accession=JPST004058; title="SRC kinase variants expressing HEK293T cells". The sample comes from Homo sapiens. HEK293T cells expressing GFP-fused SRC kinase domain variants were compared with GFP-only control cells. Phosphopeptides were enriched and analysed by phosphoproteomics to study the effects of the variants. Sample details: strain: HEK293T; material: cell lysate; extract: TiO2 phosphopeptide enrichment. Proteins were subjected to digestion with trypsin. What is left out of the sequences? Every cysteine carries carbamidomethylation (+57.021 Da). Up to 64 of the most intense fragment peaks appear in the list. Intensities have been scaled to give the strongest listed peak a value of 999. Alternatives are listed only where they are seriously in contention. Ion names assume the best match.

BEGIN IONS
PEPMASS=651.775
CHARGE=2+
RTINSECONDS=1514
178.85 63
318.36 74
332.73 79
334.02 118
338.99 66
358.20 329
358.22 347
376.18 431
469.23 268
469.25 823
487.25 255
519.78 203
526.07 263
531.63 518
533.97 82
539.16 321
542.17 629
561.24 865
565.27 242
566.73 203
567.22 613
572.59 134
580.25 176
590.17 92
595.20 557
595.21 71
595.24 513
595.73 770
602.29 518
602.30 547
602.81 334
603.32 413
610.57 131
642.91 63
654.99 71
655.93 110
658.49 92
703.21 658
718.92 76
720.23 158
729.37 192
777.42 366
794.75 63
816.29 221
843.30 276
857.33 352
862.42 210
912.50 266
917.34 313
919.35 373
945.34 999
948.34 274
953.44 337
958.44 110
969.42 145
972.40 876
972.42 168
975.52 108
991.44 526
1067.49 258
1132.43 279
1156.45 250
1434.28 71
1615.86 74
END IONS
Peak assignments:
358.20,y3
487.25,y4
729.37,y6
972.40,y7
1132.43,y8
703.21,b5
816.29,b6
945.34,b7
917.34,a7
Top hit: LGCY(+79.97)ELEPNK (almost certain, 99%)
Molecular formula: C53H84N13O21PS
Theoretical neutral mass: 1301.5363 Da
Intensity explained: 21%
Backbone bonds with an ion: 6 of 9
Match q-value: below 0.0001
From protein: Ubinuclein-2 (UBN2, Q6ZU65)